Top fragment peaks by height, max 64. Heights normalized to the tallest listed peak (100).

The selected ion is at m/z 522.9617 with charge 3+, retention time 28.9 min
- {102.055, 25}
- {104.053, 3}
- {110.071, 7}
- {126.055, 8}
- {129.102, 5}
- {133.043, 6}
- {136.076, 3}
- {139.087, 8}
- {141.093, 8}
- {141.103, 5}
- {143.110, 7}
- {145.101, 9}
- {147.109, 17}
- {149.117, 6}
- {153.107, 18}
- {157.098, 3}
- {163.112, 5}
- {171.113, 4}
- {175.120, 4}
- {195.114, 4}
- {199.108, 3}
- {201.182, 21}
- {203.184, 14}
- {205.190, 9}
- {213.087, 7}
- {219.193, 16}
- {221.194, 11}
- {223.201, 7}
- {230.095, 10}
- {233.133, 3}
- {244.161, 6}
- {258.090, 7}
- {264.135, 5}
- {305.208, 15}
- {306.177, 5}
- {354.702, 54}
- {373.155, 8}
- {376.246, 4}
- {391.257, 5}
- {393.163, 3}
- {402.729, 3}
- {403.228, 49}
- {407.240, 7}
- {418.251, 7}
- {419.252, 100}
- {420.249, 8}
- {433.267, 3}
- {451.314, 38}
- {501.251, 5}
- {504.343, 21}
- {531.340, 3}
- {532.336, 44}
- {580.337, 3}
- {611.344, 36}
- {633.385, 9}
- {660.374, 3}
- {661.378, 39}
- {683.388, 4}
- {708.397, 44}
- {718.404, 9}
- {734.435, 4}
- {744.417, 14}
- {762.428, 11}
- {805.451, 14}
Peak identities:
y1+	451.314
y2+	611.344
y2++	306.177
y3+	708.397
y3++	354.702
y4+	805.451
y4++	403.228
b1+	419.252
b2+	532.336
b3+	661.378
b4+	762.428
b4-H2O+	744.417
a1+	391.257
a2+	504.343
a3+	633.385
a4+	734.435
int. TP-CO	171.113
int. PP	195.114
int. TP	199.108
int. PC(cam)-CO	230.095
int. PC(cam)	258.090
immonium E	102.055
immonium C(cam)	133.043
cleaved tag	305.208
Top hit: (itraq8)-NLETPPC(cam)K(itraq8) - near certain
PTMs: an iTRAQ 8-plex tag on the N-terminus, carbamidomethylation on C7 and an iTRAQ 8-plex tag on K8; Elemental formula: C54[13C]14H115N17[15N]2O20S; Calculated monoisotopic mass: 1565.8697 Da; Error: -4.1 ppm; Explained intensity: 66%; Backbone bonds with an ion: 7 of 7; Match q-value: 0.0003

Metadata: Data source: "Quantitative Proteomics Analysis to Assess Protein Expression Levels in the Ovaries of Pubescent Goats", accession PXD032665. Taxon: Capra hircus. Sample conditions: strain: Anhui white goat; material: ovary; itraq mix: prepubertal and pubertal ovaries. The digest was prepared with trypsin. The experiment used Q Exactive HF as its mass spectrometer.